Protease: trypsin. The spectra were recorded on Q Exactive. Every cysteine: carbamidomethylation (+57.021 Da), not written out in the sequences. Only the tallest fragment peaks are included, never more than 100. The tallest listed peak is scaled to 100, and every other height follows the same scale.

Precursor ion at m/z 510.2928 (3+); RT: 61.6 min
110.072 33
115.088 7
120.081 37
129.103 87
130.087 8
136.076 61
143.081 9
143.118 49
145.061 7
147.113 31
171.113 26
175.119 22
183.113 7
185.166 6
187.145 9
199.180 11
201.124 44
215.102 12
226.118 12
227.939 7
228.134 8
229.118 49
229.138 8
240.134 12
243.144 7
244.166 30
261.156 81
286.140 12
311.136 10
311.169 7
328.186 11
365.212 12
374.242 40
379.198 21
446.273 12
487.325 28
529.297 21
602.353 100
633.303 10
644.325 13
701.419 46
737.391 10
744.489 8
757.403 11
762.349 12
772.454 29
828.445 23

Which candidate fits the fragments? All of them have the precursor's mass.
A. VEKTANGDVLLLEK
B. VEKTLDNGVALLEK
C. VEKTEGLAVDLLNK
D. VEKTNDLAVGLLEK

Choose C, VEKTEGLAVDLLNK. Matches among the b and y ions: 3 for A, 2 for B, 12 for C and 2 for D.

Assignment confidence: confident
Fragment ions: y1-18 129.103 | y1-17 130.087 | internal GL-28 143.118 | y1 147.113 | internal GL 171.113 | a2 201.124 | internal VD 215.102 | internal LN 228.134 | b2 229.118 | y2-18 243.144 | y4^2 244.166 | y2 261.156 | internal AVD 286.140 | internal VDL 328.186 | y3 374.242 | y4 487.325 | y5 602.353 | b6 644.325 | y6 701.419 | b7 757.403 | y7 772.454 | b8 828.445